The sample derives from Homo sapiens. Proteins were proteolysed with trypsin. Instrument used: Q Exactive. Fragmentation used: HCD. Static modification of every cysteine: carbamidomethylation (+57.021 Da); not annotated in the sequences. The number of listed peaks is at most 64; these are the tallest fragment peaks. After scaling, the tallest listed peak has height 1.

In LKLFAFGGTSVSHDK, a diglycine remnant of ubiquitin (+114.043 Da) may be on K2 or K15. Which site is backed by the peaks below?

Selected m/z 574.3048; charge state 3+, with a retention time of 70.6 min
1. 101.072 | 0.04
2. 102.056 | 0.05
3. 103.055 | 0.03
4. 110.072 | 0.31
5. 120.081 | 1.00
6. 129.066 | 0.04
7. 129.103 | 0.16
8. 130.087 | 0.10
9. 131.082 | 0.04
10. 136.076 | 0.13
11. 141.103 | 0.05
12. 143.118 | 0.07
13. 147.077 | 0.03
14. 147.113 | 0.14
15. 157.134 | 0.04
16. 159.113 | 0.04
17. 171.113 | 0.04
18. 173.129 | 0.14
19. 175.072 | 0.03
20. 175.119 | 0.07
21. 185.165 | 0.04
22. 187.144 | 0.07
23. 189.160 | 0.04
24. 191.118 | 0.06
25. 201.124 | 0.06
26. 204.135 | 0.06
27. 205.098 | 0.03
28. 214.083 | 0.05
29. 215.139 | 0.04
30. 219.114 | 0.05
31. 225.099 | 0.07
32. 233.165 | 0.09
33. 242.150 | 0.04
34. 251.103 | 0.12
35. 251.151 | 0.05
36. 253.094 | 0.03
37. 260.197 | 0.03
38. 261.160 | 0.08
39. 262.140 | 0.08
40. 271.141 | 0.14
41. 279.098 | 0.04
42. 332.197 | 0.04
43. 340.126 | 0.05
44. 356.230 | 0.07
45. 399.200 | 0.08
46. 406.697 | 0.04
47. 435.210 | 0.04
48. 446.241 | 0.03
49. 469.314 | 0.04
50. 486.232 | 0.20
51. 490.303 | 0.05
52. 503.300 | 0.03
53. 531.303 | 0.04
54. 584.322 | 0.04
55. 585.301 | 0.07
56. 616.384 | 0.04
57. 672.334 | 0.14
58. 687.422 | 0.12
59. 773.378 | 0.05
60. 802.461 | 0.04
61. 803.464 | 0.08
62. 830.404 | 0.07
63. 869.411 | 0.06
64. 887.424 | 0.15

The answer is K2, corresponding to LK(+114.04)LFAFGGTSVSHDK. ion(s): y1 at 147.113, y4 at 486.232 and y6 at 672.334 | fits: K2 | does not fit: K15.

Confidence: 0.99
Assigned peaks: 110.072 H immonium; 120.081 F immonium; 129.103 y1-H2O; 130.087 y1-NH3; 147.113 y1; 191.118 int. FA-CO; 205.098 int. FG; 219.114 int. FA; 225.099 int. SH; 233.165 int. LF-CO; 253.094 int. HD; 261.160 int. LF; 262.140 y2; 332.197 int. LFA; 340.126 int. SHD; 356.230 b2; 399.200 y3; 406.697 y8-H2O^2+; 435.210 y9-H2O^2+; 469.314 b3; 486.232 y4; 503.300 int. K(+114.04)LF; 585.301 y5; 616.384 b4; 672.334 y6; 687.422 b5; 773.378 y7; 830.404 y8; 869.411 y9-H2O; 887.424 y9